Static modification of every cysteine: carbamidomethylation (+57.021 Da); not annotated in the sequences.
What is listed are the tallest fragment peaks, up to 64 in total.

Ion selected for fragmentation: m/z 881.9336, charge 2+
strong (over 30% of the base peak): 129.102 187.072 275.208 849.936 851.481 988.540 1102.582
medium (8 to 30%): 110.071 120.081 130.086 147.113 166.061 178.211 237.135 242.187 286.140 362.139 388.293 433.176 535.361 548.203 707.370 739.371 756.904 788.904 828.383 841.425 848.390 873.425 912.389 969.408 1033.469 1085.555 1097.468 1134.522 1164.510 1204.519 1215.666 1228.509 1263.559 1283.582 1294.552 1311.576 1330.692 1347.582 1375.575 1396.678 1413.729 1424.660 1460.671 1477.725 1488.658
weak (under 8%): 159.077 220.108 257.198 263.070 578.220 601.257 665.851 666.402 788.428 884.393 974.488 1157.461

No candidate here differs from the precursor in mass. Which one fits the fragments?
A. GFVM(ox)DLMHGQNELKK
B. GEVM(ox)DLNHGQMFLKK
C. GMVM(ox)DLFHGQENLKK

GEVM(ox)DLNHGQMFLKK (B).

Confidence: confident, 99%
Peak assignments:
y1-H2O 129.102
precursor-CH4SO^2 849.936
y2 275.208
y9 1102.582
y7 851.481
y8 988.540
b2 187.072
b12-CH4SO 1311.576
b12 1375.575
b3 286.140
y11 1330.692
b13-CH4SO 1424.660
b11 1228.509
y1 147.113
b13 1488.658
y10 1215.666
b10 1097.468
y12-CH4SO 1413.729
y12-CH4SO^2 707.370
b11-CH4SO 1164.510
y3 388.293
y4 535.361
internal LK 242.187
b10-CH4SO 1033.469
y1-NH3 130.086
b8 912.389
Imm-F 120.081
precursor-NH3^2 873.425
y13^2 788.904
internal VM(ox)D 362.139
y12^2 739.371
b8-CH4SO 848.390
y13-CH4SO^2 756.904
b5 548.203
b4 433.176
Imm-H 110.071
b9 969.408
a12 1347.582
y9-NH3 1085.555
y12 1477.725
a13 1460.671
y5 666.402
y11^2 665.851
a2 159.077
internal M(ox)D 263.070
y2-H2O 257.198
a8 884.393